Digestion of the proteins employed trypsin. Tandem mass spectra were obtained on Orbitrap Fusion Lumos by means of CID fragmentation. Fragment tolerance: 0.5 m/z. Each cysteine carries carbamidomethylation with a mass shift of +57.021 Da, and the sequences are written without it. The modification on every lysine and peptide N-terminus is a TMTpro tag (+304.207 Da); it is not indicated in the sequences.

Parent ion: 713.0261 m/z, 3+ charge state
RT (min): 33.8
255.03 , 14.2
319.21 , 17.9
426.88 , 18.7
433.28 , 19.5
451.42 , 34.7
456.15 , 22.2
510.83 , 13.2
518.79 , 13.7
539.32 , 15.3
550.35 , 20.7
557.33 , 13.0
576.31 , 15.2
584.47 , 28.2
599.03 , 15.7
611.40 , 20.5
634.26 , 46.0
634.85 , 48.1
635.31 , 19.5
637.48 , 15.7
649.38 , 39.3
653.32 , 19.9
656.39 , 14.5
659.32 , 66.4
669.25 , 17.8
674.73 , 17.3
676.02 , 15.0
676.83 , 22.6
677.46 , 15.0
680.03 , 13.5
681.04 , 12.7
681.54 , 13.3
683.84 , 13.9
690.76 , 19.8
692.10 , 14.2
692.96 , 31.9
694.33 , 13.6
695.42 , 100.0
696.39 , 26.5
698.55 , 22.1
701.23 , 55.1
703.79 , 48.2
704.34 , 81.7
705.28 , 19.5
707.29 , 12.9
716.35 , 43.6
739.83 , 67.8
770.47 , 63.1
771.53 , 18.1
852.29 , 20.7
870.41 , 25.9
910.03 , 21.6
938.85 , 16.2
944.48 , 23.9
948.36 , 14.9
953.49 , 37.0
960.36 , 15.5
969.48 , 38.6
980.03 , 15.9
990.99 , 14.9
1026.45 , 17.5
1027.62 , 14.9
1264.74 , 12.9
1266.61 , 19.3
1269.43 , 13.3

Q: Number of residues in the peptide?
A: The peptide has 21 residues.

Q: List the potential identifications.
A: GAPEGPGPSGGAQGGSIHSGR
P(correct): 99%

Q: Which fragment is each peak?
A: 319.21 [y3], 456.15 [y4], 656.39 [y6], 770.47 [y8], 969.48 [y10], 1026.45 [y11], 634.26 [y14++], 739.83 [y17++], 433.28 [b2], 659.32 [b4], 716.35 [b5], 870.41 [b7], 910.03 [b18++], 953.49 [b19++], 611.40 [b12-H2O++], 703.79 [b14-H2O++], 944.48 [b19-H2O++], 707.29 [parent-H2O+++], 771.53 [y8 isotope]